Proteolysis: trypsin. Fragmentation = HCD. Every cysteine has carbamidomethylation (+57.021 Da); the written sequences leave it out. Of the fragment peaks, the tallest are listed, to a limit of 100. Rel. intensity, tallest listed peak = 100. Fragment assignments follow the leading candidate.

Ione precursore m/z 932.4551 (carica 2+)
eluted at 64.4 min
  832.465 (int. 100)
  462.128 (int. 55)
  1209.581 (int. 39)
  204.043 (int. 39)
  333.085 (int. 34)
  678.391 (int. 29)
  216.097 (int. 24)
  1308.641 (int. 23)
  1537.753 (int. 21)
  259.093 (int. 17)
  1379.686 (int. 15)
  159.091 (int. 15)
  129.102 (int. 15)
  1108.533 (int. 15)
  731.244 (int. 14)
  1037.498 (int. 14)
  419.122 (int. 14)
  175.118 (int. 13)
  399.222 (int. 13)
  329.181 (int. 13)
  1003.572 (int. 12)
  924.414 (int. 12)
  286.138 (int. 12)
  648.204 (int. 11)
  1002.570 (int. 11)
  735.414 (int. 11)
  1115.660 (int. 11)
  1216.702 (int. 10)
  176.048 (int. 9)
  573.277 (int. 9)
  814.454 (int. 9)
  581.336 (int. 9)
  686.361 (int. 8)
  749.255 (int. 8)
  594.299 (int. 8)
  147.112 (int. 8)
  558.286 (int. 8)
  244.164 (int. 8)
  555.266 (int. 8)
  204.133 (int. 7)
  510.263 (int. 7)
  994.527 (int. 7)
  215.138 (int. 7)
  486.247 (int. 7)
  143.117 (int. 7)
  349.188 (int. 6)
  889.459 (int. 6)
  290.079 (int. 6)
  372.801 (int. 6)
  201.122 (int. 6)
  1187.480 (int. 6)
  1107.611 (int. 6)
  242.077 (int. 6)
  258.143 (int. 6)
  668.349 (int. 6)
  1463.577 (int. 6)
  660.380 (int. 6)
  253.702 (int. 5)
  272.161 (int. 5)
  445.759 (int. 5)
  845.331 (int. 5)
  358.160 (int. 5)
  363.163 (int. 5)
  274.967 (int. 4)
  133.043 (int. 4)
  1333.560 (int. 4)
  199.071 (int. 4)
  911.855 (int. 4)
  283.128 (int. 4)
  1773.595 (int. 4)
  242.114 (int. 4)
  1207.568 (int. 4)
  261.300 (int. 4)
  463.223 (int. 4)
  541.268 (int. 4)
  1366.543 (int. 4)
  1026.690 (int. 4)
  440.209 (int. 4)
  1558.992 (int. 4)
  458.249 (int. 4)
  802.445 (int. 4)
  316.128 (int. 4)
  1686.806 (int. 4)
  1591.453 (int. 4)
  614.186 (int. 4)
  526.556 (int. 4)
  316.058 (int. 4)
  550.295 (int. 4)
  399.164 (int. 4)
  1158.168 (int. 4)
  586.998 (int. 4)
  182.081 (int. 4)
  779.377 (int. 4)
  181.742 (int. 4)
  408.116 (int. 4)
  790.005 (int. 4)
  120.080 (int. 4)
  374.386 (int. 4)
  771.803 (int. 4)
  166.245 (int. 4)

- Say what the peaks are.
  [(147.112, "y1 +K"), (581.336, "y5"), (678.391, "y6 +P"), (735.414, "y7 +G"), (832.465, "y8 +P"), (1002.570, "y10 +AV"), (1115.660, "y11 +I"), (1216.702, "y12 +T"), (204.043, "b1 +(+43.01)-C"), (333.085, "b2 +E"), (462.128, "b3 +E"), (648.204, "b4 +W"), (749.255, "b5 +T"), (129.102, "y1-H2O"), (660.380, "y6-H2O"), (814.454, "y8-H2O"), (731.244, "b5-H2O"), (176.048, "a1"), (349.188, "int PGPP"), (486.247, "int PGPPH"), (573.277, "int PGPPHS"), (133.043, "imm. C(cam)"), (159.091, "imm. W"), (1003.572, "y10 M+1")]

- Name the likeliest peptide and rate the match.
  (+43.01)-CEEWTIAVPGPPHSLK (confident, 99%)

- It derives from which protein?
  Myomesin-1 (MYOM1, P52179), residues 1031 to 1046.

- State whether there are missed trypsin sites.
  Zero.

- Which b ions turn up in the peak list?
  b1, b2, b3, b4 and b5.

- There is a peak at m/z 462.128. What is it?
  m/z 462.128 = b3; the first 3 residues (CEE), charge 1+.